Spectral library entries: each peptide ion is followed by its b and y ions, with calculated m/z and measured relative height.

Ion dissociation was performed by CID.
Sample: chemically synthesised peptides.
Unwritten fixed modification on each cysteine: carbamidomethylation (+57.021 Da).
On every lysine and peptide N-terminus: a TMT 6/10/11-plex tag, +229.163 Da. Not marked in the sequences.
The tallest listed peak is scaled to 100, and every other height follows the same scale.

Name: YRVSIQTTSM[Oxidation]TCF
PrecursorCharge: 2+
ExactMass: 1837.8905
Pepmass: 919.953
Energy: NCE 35
mz: [633.356, 706.874, 735.435, 757.398, 837.413, 848.519, 976.578, 1077.625, 1178.673]
abundance: [25, 25, 25, 50, 100, 50, 50, 25, 50]
assignment: ["b9 2+", "b10 2+", "b4", "b11 2+", "b12 2+", "b5", "b6", "b7", "b8"]

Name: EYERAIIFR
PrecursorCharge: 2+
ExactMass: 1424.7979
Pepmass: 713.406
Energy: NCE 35
mz: [322.187, 359.213, 388.250, 404.214, 435.271, 439.732, 452.772, 496.274, 522.276, 534.303, 548.355, 552.816, 619.393, 626.350, 651.319, 775.494, 807.420, 878.457, 904.536, 991.541, 1067.600, 1104.625, 1251.693]
abundance: [11, 31, 10, 9, 10, 4, 3, 22, 18, 100, 18, 32, 49, 65, 72, 45, 15, 8, 7, 14, 21, 16, 66]
assignment: ["y2", "b1", "y6 2+", "b4 2+", "y3", "b5 2+", "y7 2+", "b6 2+", "b2", "y8 2+", "y4", "b7 2+", "y5", "b8 2+", "b3", "y6", "b4", "b5", "y7", "b6", "y8", "b7", "b8"]

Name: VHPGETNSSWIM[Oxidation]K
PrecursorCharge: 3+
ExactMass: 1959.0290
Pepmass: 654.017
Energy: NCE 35
mz: [310.690, 318.701, 329.239, 375.211, 376.276, 411.741, 425.735, 455.257, 466.298, 482.756, 498.773, 523.311, 526.272, 555.794, 563.350, 569.788, 606.318, 620.372, 636.395, 662.828, 670.840, 719.370, 747.877, 749.414, 792.888, 816.406, 822.474, 850.462, 909.507, 964.505, 996.539, 1051.537, 1110.582, 1138.569, 1324.648]
abundance: [4, 12, 6, 6, 46, 8, 6, 4, 46, 29, 4, 96, 29, 6, 2, 25, 4, 6, 83, 40, 4, 100, 44, 15, 44, 4, 31, 4, 15, 8, 4, 4, 4, 4, 4]
assignment: ["b4 2+", "y3 2+", "b1", "b5 2+", "y1", "y4 2+", "b6 2+", "y5 2+", "b2", "b7 2+", "y6 2+", "y2", "b8 2+", "y7 2+", "b3", "b9 2+", "y8 2+", "b4", "y3", "b10 2+", "y9 2+", "b11 2+", "y11 2+", "b5", "b12 2+", "y12 2+", "y4", "b6", "y5", "b7", "y6", "b8", "y7", "b9", "b10"]

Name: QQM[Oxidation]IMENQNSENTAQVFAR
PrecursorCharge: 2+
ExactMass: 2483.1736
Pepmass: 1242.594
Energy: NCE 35
mz: [486.287, 682.831, 691.389, 792.436, 906.479, 1006.490, 1035.522, 1122.554, 1478.698, 1578.709, 1607.741, 1738.781]
abundance: [67, 33, 33, 33, 100, 67, 33, 33, 100, 33, 67, 33]
assignment: ["b2", "y12 2+", "y6", "y7", "y8", "b6", "y9", "y10", "y13", "b11", "y14", "y15"]

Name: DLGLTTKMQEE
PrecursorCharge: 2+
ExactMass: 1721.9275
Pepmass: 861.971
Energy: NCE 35
mz: [345.197, 458.281, 515.303, 594.374, 628.387, 633.334, 659.894, 689.876, 723.923, 729.434, 788.444, 830.482, 893.460, 994.508, 1095.555, 1187.740, 1208.639, 1265.661, 1318.781, 1378.745]
abundance: [17, 6, 14, 25, 13, 1, 12, 2, 37, 9, 100, 60, 10, 12, 19, 2, 5, 16, 3, 14]
assignment: ["b1", "b2", "b3", "b7 2+", "b4", "y9 2+", "b8 2+", "y10 2+", "b9 2+", "b5", "b10 2+", "b6", "y5", "y6", "y7", "b7", "y8", "y9", "b8", "y10"]

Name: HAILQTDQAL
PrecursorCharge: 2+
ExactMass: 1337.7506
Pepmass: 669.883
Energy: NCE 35
mz: [331.198, 367.229, 396.750, 438.266, 446.225, 447.274, 504.787, 547.272, 551.350, 568.817, 604.335, 664.434, 788.415, 792.493, 893.541, 901.499, 1008.568, 1136.626]
abundance: [2, 2, 2, 5, 1, 2, 17, 5, 20, 52, 100, 4, 6, 17, 6, 1, 12, 1]
assignment: ["y3", "b1", "b5 2+", "b2", "y4", "b6 2+", "b7 2+", "y5", "b3", "b8 2+", "b9 2+", "b4", "y7", "b5", "b6", "y8", "b7", "b8"]

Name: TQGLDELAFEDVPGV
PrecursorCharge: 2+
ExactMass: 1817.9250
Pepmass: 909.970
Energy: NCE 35
mz: [272.160, 371.229, 615.298, 629.382, 744.409, 762.367, 833.404, 873.452, 986.536, 1057.573, 1204.641, 1333.684, 1448.711, 1547.779]
abundance: [21, 1, 3, 2, 2, 4, 3, 4, 7, 12, 7, 3, 4, 100]
assignment: ["y3", "y4", "y6", "b4", "b5", "y7", "y8", "b6", "b7", "b8", "b9", "b10", "b11", "b12"]

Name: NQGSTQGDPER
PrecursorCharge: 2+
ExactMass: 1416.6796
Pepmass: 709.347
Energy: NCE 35
mz: [344.213, 401.214, 472.272, 529.293, 573.263, 616.325, 717.373, 845.431, 902.453, 946.422, 1017.480, 1074.481, 1243.575]
abundance: [2, 66, 4, 2, 1, 2, 1, 3, 1, 3, 100, 1, 4]
assignment: ["b1", "y3", "b2", "b3", "y5", "b4", "b5", "b6", "b7", "y9", "b8", "y10", "b10"]

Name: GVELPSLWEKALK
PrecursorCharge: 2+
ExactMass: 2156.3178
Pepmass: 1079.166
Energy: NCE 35
mz: [376.276, 386.260, 489.360, 515.303, 560.397, 616.892, 628.387, 673.434, 716.950, 725.440, 765.476, 799.471, 812.472, 822.018, 834.990, 886.540, 891.532, 917.655, 925.556, 936.074, 1046.697, 1111.635, 1232.777, 1240.677, 1345.861, 1432.893, 1529.946, 1597.935, 1643.030, 1668.973, 1772.072, 1782.057, 1871.141]
abundance: [10, 13, 8, 72, 9, 2, 53, 3, 2, 3, 28, 13, 11, 18, 23, 9, 27, 30, 13, 6, 23, 6, 32, 18, 8, 9, 100, 8, 18, 8, 8, 11, 2]
assignment: ["y1", "b2", "y2", "b3", "y3", "y6 2+", "b4", "y7 2+", "y8 2+", "b5", "y9 2+", "b10 2+", "b6", "y10 2+", "b11 2+", "y11 2+", "b12 2+", "y4", "b7", "y12 2+", "y5", "b8", "y6", "b9", "y7", "y8", "y9", "b10", "y10", "b11", "y11", "b12", "y12"]

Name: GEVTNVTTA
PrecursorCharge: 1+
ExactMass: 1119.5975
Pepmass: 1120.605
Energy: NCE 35
mz: [416.234, 515.303, 616.350, 730.393, 829.462, 930.509, 1031.557]
abundance: [12, 14, 14, 66, 100, 52, 42]
assignment: ["b2", "b3", "b4", "b5", "b6", "b7", "b8"]

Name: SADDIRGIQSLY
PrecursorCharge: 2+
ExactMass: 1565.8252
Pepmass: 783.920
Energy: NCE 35
mz: [317.202, 388.239, 444.243, 503.266, 529.296, 593.325, 618.293, 623.340, 636.841, 680.361, 693.383, 731.377, 836.462, 887.478, 944.500, 949.547, 1057.584, 1064.573, 1179.600, 1185.642, 1250.638]
abundance: [3, 3, 2, 24, 3, 5, 100, 2, 9, 9, 39, 3, 2, 3, 1, 93, 2, 19, 2, 1, 3]
assignment: ["b1", "b2", "b6 2+", "b3", "b8 2+", "b9 2+", "b4", "y5", "b10 2+", "y6", "b11 2+", "b5", "y7", "b6", "b7", "y8", "b8", "y9", "y10", "b9", "y11"]

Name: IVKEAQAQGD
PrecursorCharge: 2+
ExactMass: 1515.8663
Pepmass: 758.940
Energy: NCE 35
mz: [319.125, 343.254, 390.162, 442.323, 500.334, 518.221, 538.283, 564.363, 587.817, 589.258, 599.882, 663.911, 692.422, 718.300, 799.581, 928.623, 999.660, 1075.558, 1127.719, 1174.627, 1198.756]
abundance: [1, 13, 2, 9, 26, 3, 3, 94, 3, 4, 71, 100, 59, 6, 9, 15, 18, 13, 15, 17, 10]
assignment: ["y3", "b1", "y4", "b2", "b5 2+", "y5", "y8 2+", "b6 2+", "y9 2+", "y6", "b7 2+", "b8 2+", "b9 2+", "y7", "b3", "b4", "b5", "y8", "b6", "y9", "b7"]